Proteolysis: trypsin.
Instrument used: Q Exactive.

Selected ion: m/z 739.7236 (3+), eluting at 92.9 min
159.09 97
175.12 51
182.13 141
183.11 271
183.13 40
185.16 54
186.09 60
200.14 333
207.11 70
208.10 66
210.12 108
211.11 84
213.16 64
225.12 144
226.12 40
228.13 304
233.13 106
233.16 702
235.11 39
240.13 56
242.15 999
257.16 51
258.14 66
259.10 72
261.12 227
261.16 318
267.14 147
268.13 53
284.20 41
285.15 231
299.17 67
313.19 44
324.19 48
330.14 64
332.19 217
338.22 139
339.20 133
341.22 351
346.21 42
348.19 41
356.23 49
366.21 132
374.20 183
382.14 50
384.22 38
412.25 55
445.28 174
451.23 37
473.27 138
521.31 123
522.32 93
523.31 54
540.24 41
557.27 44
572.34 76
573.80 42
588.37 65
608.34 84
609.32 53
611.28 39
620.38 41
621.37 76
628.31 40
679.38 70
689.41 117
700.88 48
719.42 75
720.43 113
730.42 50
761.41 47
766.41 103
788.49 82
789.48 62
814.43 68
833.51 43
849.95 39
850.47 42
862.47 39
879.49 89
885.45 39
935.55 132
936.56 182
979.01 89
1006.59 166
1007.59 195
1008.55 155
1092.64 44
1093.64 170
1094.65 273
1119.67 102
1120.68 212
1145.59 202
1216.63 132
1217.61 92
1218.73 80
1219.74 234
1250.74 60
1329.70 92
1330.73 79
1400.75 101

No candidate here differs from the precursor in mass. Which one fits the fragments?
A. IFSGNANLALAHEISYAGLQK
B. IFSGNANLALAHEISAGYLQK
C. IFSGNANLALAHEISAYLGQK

Option C: IFSGNANLALAHEISAYLGQK. Number of matched b and y ions: 15 for A, 15 for B and 17 for C.

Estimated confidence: 99%
Fragment matches: 332.19 -> y3, 445.28 -> y4, 608.34 -> y5, 679.38 -> y6, 766.41 -> y7, 879.49 -> y8, 1008.55 -> y9, 1145.59 -> y10, 1216.63 -> y11, 1329.70 -> y12, 1400.75 -> y13, 700.88 -> y13++, 814.43 -> y15++, 849.95 -> y16++, 979.01 -> y19++, 261.16 -> b2, 348.19 -> b3, 257.16 -> y2-H2O, 258.14 -> y2-NH3, 862.47 -> y8-NH3, 233.16 -> a2, 259.10 -> int(SGN), 299.17 -> int(ANL), 330.14 -> int(SGNA), 412.25 -> int(NLAL), 451.23 -> int(LAHE)
Looks chimeric with: QVGVPYIVVFLNK, 2+, precursor 738.43. Ions: 228.13 -> b2, 285.15 -> b3, 384.22 -> b4, 521.31 -> y4, 1092.64 -> y9